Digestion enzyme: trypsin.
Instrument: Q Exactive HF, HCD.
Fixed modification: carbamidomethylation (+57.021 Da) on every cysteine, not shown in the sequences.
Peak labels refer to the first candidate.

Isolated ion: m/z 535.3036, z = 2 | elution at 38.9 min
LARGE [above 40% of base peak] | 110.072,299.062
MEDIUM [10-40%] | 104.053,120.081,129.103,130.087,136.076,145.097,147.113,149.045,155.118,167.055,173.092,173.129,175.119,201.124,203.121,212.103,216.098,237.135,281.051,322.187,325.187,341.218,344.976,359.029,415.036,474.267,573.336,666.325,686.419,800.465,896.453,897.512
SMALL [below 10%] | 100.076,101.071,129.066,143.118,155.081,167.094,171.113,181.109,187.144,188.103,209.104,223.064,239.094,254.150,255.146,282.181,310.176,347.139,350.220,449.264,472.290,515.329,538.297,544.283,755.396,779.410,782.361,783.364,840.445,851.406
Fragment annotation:
* 145.097 = a2
* 155.081 = b2-H2O
* 173.092 = b2
* 175.119 = y1
* 449.264 = y8^2
* 474.267 = y4
* 573.336 = y5
* 686.419 = y6
* 800.465 = y7
* 897.512 = y8
Best hit: TAPNIVAVER 99%
PTMs: none
Chemical formula: C46H80N14O15
Theoretical neutral mass: 1068.5928 Da
Explained intensity: 18%
Backbone bonds with an ion: 6 of 9
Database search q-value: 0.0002